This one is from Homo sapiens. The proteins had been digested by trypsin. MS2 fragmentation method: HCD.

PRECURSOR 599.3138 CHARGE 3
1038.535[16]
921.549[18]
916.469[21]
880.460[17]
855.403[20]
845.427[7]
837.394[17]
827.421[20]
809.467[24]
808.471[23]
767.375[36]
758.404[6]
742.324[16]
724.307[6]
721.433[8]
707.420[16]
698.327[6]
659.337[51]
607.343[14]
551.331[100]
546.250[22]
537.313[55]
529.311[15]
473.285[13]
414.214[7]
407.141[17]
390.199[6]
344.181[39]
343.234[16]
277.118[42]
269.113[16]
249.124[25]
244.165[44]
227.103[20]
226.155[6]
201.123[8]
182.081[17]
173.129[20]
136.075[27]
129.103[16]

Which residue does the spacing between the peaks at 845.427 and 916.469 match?
The spacing of 71.042 matches alanine (A), whose residue mass is 71.037.

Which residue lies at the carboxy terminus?
Lysine, K.

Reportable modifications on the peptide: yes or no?
Yes, record carbamidomethylation on C12.

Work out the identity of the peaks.
b7 at 659.34, y2 at 244.17, y6 at 767.38, imm(Y) at 136.08, b6 at 546.25, b10 at 916.47, b9-H2O at 827.42, y7 at 880.46, y1-H2O at 129.10, y3 at 343.23, y9 at 1038.54, y5 at 607.34, b9 at 845.43, b9-H2O 2+ at 414.21, b8 at 758.40, y2-H2O at 226.16

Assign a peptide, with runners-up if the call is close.
KGDASSIVSAIC[Carbamidomethyl]YTVPK, probability 0.99